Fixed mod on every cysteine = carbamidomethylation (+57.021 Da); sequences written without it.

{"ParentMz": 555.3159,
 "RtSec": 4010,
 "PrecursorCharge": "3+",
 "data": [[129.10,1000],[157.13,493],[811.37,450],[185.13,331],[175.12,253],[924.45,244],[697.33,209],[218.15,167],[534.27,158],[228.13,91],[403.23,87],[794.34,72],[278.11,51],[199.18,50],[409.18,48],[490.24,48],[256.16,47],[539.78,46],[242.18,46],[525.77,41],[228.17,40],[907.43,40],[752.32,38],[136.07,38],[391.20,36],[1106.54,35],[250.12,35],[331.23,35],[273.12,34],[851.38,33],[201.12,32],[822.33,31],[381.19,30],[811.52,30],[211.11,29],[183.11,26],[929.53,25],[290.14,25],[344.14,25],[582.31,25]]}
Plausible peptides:
- VKVDGHVDEVLAALKA (prob. 0.90)
Calculated monoisotopic mass: 1662.9305 Da; Bond coverage: 6 of 15; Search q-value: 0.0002; Protein match: thioredoxin-dependent peroxiredoxin (bcp, A0A0K2GAH9); Residues: 140-155; Order not shown by the fragments: V1-K2, V3-V7, D8-E9, L11-A13, K15-A16
Fragment annotation:
- 201.12: y2-17
- 218.15: y2
- 228.17: b2
- 331.23: y3
- 490.24: b9^2+
- 539.78: b10^2+
- 929.53: y9
Probably co-isolated: ALINYMLDR (2+), giving y1 175.12, b2 185.13, y2 290.14, y3 403.23, y4 534.27, y5 697.33, y6 811.37, y7 924.45

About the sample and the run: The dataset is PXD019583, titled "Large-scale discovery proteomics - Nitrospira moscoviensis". Derived from Nitrospira moscoviensis. Sample conditions: run type: fraction series; strain: M-1; genome: NZ_CP011801.1; material: cells; medium: NOB mineral salts medium with nitrite; setting: membrane bioreactor, steady state; extract: soluble protein fraction, high pH reversed-phase fractionated; fraction: high pH fraction 5. The sample was digested using trypsin. Which instrument? Q Exactive.